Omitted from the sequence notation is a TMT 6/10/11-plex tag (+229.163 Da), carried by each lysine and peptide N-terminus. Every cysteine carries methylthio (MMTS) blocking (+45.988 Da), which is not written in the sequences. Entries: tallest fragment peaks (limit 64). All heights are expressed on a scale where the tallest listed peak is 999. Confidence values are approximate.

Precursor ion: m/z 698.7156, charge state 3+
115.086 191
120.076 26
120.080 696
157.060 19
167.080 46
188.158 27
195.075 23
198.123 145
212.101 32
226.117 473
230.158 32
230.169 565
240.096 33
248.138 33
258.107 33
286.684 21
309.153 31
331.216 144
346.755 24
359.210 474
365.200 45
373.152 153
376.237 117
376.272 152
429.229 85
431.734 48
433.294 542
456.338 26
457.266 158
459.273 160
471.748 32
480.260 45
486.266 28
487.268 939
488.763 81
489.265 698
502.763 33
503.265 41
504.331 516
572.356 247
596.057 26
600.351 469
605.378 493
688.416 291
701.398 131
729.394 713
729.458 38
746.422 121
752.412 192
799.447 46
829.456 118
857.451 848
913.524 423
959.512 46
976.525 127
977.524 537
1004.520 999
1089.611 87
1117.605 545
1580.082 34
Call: EQIEQFIPQM[Oxidation]TAGK
Chance of being right: 90%
Other possibilities: none found
Mods: oxidation on M10
Elemental formula: C87[13C]8H154N20[15N]2O28S
Monoisotopic mass: 2093.1233 Da
Error: +0.8 ppm
Explained intensity: 91%
Species: Rattus norvegicus
Order taken from the database: P8-Q9
Annotation: b6 1004.520, b2 487.268, b5 857.451, b4 729.394, y7 2+ 489.265, imm(F) 120.080, cleaved tag 230.169, b7 1117.605, y2 433.294, y7 977.524, y3 504.331, y4 605.378, b1 359.210, PQ internal 226.117, b3 600.351, y7-CH4SO 913.524, y5-CH4SO 688.416, a3 572.356, y5 752.412, a2 459.273, y7-CH4SO 2+ 457.266, PQM[Oxidation] internal 373.152, y1 376.272, PQ-CO internal 198.123, a1 331.216, a4 701.398, a6 976.525, a5 829.456, a7 1089.611, y6-H2O 2+ 431.734, y7-H2O 959.512, y7-H2O 2+ 480.260, EQ internal 258.107, EQ-H2O internal 240.096, QFIP internal 486.266

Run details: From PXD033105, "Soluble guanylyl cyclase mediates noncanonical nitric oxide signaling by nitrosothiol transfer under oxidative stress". The study's record names Mus musculus and Rattus norvegicus. Protease: trypsin. Tandem mass spectra were obtained on Q Exactive HF.